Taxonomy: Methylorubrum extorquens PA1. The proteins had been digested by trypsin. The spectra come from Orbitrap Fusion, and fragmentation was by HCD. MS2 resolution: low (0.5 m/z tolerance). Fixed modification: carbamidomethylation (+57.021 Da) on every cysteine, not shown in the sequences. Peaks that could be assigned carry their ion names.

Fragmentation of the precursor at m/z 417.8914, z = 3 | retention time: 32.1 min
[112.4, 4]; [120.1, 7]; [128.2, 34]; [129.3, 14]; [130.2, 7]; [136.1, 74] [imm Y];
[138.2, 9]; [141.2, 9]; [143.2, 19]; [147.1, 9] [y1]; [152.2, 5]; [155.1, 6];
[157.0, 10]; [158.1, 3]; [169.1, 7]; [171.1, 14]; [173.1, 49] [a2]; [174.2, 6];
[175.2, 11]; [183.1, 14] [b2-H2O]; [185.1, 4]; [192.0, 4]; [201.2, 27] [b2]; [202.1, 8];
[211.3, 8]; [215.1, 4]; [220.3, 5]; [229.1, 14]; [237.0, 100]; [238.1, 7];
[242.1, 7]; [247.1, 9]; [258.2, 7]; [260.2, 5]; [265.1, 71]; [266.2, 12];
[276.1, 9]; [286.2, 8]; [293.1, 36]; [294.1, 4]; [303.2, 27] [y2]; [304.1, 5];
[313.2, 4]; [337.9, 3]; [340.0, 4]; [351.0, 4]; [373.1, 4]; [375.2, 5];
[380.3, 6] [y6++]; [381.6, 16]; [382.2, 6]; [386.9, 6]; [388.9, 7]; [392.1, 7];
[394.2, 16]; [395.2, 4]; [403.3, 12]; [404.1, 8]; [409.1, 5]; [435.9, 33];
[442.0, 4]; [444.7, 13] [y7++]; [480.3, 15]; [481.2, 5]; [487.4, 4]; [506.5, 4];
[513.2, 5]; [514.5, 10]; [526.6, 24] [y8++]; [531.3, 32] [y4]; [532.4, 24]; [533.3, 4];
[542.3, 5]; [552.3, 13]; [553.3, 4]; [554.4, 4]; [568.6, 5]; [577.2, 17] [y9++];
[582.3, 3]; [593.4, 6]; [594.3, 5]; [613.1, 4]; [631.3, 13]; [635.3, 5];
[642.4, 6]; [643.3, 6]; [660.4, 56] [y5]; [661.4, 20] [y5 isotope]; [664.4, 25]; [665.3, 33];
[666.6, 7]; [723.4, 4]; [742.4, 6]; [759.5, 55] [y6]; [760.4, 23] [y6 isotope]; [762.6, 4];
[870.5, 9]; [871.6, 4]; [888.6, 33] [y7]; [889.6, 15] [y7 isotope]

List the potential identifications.
VTYEVEIDRK
Conf.: 99%

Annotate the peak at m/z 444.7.
Peak m/z 444.7 -> y7++: the last 7 residues (EVEIDRK), charge 2+.

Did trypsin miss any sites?
It contains 1, located after R9.